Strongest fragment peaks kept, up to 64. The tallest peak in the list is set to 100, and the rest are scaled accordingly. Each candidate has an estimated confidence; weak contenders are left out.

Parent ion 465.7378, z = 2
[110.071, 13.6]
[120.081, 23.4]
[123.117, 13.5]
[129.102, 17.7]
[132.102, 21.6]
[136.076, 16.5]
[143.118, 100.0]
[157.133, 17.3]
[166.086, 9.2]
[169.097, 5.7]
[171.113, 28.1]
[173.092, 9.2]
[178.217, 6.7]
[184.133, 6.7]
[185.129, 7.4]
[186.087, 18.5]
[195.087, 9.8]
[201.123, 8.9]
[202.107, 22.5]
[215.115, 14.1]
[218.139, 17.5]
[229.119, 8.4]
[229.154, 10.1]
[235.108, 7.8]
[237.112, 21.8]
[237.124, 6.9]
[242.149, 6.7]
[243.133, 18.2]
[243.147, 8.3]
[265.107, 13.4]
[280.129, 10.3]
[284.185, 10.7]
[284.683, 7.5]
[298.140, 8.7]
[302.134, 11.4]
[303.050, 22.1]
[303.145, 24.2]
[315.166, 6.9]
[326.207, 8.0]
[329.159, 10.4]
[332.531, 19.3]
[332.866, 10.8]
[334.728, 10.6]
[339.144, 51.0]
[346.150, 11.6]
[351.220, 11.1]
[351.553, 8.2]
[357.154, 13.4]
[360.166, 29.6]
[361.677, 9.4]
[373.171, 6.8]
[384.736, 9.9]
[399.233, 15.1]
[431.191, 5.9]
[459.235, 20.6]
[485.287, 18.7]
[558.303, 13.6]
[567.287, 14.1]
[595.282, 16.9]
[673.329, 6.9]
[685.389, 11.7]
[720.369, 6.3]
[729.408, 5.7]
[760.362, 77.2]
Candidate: AVSDVVGHF [99%]
Modified residues: none
Elemental formula: C42H63N11O13
Mass error: +0.4 ppm
Intensity explained: 36%
Bonds covered: 7 of 8
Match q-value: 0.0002
Protein: TOX high mobility group box family member 4 (TOX4, O94842)
Location: 51-59
Neutral mass: 929.461 Da
Residues whose order the peaks leave open: A1-V2
Fragment ions: 166.086 is y1, 303.145 is y2, 360.166 is y3, 459.235 is y4, 558.303 is y5, 673.329 is y6, 760.362 is y7, 171.113 is b2, 373.171 is b4, 143.118 is a2, 302.134 is int VSD, 110.071 is H immonium, 120.081 is F immonium

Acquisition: The sample material stems from Homo sapiens. Conditions of this sample: extract: HLA-I bound peptides (immunoprecipitation). No protease digestion was performed before the peptides were measured. Recorded with HCD fragmentation (instrument: Orbitrap Fusion Lumos).